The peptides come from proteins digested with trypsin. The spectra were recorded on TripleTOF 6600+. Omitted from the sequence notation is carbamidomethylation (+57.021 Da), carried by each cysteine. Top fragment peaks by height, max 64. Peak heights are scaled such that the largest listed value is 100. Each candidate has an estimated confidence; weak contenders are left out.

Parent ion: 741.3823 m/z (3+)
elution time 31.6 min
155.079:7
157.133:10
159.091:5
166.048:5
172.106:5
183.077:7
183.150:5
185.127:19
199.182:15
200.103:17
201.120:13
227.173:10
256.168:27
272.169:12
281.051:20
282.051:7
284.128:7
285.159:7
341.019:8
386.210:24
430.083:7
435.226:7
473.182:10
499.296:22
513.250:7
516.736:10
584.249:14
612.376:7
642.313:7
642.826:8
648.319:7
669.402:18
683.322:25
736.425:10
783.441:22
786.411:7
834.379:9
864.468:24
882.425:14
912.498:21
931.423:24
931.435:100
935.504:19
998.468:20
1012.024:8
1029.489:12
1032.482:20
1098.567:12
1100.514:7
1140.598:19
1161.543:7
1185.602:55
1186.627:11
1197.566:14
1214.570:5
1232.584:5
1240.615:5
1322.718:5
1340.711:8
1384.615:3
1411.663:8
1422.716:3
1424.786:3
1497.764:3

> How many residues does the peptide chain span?
Residues: 20.

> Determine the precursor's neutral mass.
The m/z less the proton mass (1.00728), all multiplied by 3, is 2221.125 Da.

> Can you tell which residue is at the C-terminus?
R, that is, arginine.

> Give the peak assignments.
272.17: y2 +PR, 386.21: y3 +N, 499.30: y4 +I, 612.38: y5 +I, 669.40: y6 +G, 783.44: y7 +N, 912.50: y8 +E, 1140.60: y10 +DI, 1340.71: y12 +SL, 1012.02: y18²⁺, 200.10: b2 +AQ, 882.43: b8, 1197.57: b11 +SLD, 1322.72: y12-H2O, 183.08: b2-NH3, 172.11: a2, 683.32: int. PIDEEV

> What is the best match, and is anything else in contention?
AQPIDEEVSLDIENGIINPR (confidence 0.99)

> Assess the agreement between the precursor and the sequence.
Referenced to the computed m/z of 741.3815, the error is +1.1 ppm.

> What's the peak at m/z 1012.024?
m/z 1012.024 = y18²⁺; the last 18 residues (PIDEEVSLDIENGIINPR), charge 2+.